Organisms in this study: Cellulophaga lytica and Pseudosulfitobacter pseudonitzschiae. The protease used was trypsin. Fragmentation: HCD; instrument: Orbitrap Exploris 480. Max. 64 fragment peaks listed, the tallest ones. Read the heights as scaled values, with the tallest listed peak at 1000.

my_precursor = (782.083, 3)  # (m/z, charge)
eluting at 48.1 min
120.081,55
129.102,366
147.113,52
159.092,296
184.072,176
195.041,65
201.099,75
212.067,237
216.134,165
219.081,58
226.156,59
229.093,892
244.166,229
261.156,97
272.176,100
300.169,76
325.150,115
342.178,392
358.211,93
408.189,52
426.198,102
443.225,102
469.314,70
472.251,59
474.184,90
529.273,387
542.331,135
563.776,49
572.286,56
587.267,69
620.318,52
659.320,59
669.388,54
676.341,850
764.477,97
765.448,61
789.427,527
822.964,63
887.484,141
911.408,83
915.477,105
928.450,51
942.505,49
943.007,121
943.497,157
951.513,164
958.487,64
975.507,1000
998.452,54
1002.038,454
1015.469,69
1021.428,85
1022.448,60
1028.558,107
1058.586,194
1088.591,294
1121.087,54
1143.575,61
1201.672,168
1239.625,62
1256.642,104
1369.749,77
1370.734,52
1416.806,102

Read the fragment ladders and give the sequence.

For the precursor at m/z 782.083 in charge state 3+, the neutral mass is 2343.227 Da.

y fragments, read from the C-terminus, starting with one water and one proton (19.018):
y1 147.113: +128.095 = K
y2 244.166: +97.053 = P
y3 358.211: +114.045 = N
y4 472.251: +114.040 = N
y5 529.273: +57.022 = G
y6 676.341: +147.068 = F
y7 789.427: +113.086 = L/I
y8 975.507: +186.080 = W
y9 1088.591: +113.084 = L/I
y10 1201.672: +113.081 = L/I
y12 1416.806: +215.134 = possibly K + S
Gap from the last y ion to MH+: 927.43 = residues left unassigned

The b ladder begins at 1.007 (a proton) and is read from the N-terminus:
b2 229.093: +228.086 = possibly M + P, or N + N
b3 342.178: +113.085 = L/I
b4 443.225: +101.047 = T
b? 928.450: +485.225 = residues left unassigned
b? 1015.469: +87.019 = S
b? 1143.575: +128.106 = K
b? 1256.642: +113.067 = L/I

Result: [gap 228.086]LT[gap 485.225]SKLLWLFGNNPK, incomplete where a mass is shown. L = Leu or Ile.

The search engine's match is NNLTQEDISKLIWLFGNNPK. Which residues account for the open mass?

228.086: NN, 228.086 by calculation
485.225: QEDI, 485.212 by calculation
Whole peptide: calculated 2343.222 Da, measured 2343.227.

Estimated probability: 99%
Fragment matches: 120.081 is imm(F), 129.102 is y1-H2O, 147.113 is y1, 159.092 is imm(W), 201.099 is a2, 212.067 is b2-NH3, 216.134 is internal-SK, 226.156 is y2-H2O, 229.093 is b2, 244.166 is y2, 272.176 is internal-IW-CO, 300.169 is internal-IW, 325.150 is b3-NH3, 342.178 is b3, 358.211 is y3, 426.198 is b4-NH3, 443.225 is b4, 472.251 is y4, 474.184 is internal-TQED, 529.273 is y5, 563.776 is b10-NH3++, 572.286 is b10++, 620.318 is b11-NH3++, 659.320 is y6-NH3, 676.341 is y6, 765.448 is y13++, 789.427 is y7, 822.964 is y14++, 887.484 is y15++, 911.408 is b8-NH3, 928.450 is b8, 942.505 is y16-H2O++, 943.007 is y16-NH3++, 951.513 is y16++, 958.487 is y8-NH3, 975.507 is y8, 998.452 is b9-NH3, 1002.038 is y17++, 1015.469 is b9, 1058.586 is y18++, 1088.591 is y9, 1143.575 is b10, 1201.672 is y10, 1239.625 is b11-NH3, 1256.642 is b11, 1369.749 is b12, 1416.806 is y12